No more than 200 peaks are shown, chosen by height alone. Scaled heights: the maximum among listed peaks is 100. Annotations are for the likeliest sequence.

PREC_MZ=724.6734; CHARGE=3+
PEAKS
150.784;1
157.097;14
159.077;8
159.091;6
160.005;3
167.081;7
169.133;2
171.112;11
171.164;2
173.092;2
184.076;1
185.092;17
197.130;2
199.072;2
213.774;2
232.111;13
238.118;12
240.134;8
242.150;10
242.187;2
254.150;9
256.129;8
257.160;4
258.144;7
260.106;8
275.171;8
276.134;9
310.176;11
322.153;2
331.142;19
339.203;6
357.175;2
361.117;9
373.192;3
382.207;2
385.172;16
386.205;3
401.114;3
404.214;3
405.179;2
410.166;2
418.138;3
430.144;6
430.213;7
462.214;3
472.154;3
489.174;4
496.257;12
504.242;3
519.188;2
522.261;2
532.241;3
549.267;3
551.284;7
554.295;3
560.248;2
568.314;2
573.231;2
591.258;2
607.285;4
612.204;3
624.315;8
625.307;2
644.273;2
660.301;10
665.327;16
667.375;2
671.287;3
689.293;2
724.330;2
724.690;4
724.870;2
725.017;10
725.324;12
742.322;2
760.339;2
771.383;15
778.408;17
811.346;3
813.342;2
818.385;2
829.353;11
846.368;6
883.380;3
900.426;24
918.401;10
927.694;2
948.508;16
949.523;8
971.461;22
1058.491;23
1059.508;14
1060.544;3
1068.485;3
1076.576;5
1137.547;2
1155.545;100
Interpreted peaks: 157.097 is internal PS-CO, 159.077 is b2, 159.091 is imm(W), 167.081 is internal PS-H2O, 169.133 is internal VP-CO, 171.112 is internal AV, 185.092 is internal PS, 197.130 is internal VP, 238.118 is internal PSA-H2O, 240.134 is internal SAV-H2O, 242.150 is internal LQ, 254.150 is b3-H2O, 256.129 is internal PSA, 258.144 is internal SAV, 276.134 is internal FQ, 310.176 is y2, 361.117 is internal C[+57.0215]EA, 382.207 is b4-H2O, 385.172 is internal PSAE, 405.179 is internal EFQ, 418.138 is internal QC[+57.0215]E, 462.214 is internal FQW, 489.174 is internal QC[+57.0215]EA, 496.257 is y3, 532.241 is internal PSAEF, 560.248 is b5, 591.258 is internal EFQW, 607.285 is y4-NH3, 624.315 is y4, 660.301 is internal PSAEFQ, 671.287 is b6-H2O, 689.293 is b6, 742.322 is b7-H2O, 771.383 is y5, 829.353 is b8-H2O, 900.426 is y6, 918.401 is b9, 971.461 is y7, 1058.491 is y8, 1137.547 is y9-H2O, 1155.545 is y9
Top candidate: GTLQC[+57.0215]EASAVPSAEFQWYK
Confidence: 99%
Lower-ranked matches: nothing close
PTMs: carbamidomethylation on C5
Formula: C97H142N24O31S
Calculated monoisotopic mass: 2170.9994 Da
Explained intensity: 61%
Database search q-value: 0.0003
Organism: Homo sapiens
Residues whose order the peaks leave open: G1-T2, L3-C5, A7-A9, Y18-K19

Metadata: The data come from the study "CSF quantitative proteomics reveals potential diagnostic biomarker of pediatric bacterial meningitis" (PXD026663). The sample material stems from Homo sapiens. Label-free proteomics of cerebrospinal fluid from children with bacterial meningitis, viral meningitis and non-infected hospital controls. The aim is to find proteins that distinguish bacterial meningitis from the other groups as diagnostic biomarkers. Sample details: material: cerebrospinal fluid. The digest was prepared with trypsin. The data come from Q Exactive. Fragment peaks have been charge-reduced to 1+ wherever their charge could be determined.